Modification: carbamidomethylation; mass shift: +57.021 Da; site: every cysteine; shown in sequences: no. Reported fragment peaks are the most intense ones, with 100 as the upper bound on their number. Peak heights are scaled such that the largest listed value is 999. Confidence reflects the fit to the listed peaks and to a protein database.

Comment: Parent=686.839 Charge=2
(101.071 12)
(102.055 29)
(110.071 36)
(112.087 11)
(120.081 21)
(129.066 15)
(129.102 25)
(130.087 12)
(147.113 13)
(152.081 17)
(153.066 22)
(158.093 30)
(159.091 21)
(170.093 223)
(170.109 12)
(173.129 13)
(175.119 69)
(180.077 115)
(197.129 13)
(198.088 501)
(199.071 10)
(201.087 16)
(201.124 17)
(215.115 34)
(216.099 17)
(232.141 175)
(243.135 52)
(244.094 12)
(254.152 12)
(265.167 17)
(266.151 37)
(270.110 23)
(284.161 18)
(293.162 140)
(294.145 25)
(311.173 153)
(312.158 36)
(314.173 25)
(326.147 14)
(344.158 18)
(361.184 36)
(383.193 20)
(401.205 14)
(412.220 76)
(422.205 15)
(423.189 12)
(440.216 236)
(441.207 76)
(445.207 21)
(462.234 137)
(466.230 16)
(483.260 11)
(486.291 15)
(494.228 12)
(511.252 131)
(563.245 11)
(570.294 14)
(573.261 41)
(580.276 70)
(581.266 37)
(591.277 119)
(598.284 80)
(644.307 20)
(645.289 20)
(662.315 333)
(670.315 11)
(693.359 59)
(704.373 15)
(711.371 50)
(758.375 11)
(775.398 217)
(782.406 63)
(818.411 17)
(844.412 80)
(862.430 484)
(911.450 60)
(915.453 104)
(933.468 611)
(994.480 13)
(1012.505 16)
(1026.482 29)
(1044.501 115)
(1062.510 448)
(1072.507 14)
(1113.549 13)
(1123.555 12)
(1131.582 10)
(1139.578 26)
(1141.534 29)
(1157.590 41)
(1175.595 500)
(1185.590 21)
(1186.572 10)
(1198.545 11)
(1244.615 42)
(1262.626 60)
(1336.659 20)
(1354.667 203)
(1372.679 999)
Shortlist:
1) QS(-18.01)LEASLAETEGR: probable, 85%
2) another sequence or form: outside chance, 15%
Mods: dehydration on S2
Intensity explained: 88%
Bond coverage: 12 of 12
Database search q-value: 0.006
Protein match: Keratin, type I cytoskeletal 10 (KRT10, P13645)
Position in protein: 387-399
Taxon: Homo sapiens
Stretches of unproven order: none
Matched peaks: 101.071 is a(1), 102.055 is Imm-E, 112.087 is Imm-R-17, 158.093 is y(1)-17, 170.093 is a(2), 173.129 is SL-28 internal, 175.119 is y(1), 180.077 is b(2)-18, 198.088 is b(2), 201.087 is EA internal, 201.124 is SL internal, 215.115 is y(2)-17, 232.141 is y(2), 243.135 is LE internal, 293.162 is b(3)-18, 294.145 is b(3)-17, 311.173 is b(3), 312.158 is S(-18.01)LE internal, 314.173 is LEA internal, 344.158 is y(3)-17, 361.184 is y(3), 383.193 is S(-18.01)LEA internal, 401.205 is LEAS internal, 412.220 is a(4), 422.205 is b(4)-18, 423.189 is b(4)-17, 440.216 is b(4), 445.207 is y(4)-17, 462.234 is y(4), 483.260 is a(5), 494.228 is b(5)-17, 511.252 is b(5), 570.294 is a(6), 573.261 is y(5)-18, 580.276 is b(6)-18, 591.277 is y(5), 598.284 is b(6), 644.307 is y(6)-18, 645.289 is y(6)-17, 662.315 is y(6), 693.359 is b(7)-18, 711.371 is b(7), 758.375 is y(7)-17, 775.398 is y(7), 782.406 is b(8), 844.412 is y(8)-18, 862.430 is y(8), 911.450 is b(9), 915.453 is y(9)-18, 933.468 is y(9), 994.480 is b(10)-18, 1012.505 is b(10), 1044.501 is y(10)-18, 1062.510 is y(10), 1113.549 is a(11), 1141.534 is b(11), 1157.590 is y(11)-18, 1175.595 is y(11), 1244.615 is y(12), 1372.679 is precursor

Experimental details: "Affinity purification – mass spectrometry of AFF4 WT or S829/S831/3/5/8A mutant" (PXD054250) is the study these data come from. Source species: Homo sapiens. Sample details: strain: HEK293T; material: cells; treatment: insulin; dose: 100 nM; time: 30 min; extract: anti-FLAG immunoprecipitation. Proteins were subjected to digestion with trypsin. The instrument was Orbitrap Fusion Lumos. Multiply charged fragments may be listed at their singly charged m/z, since the data were charge-deconvoluted.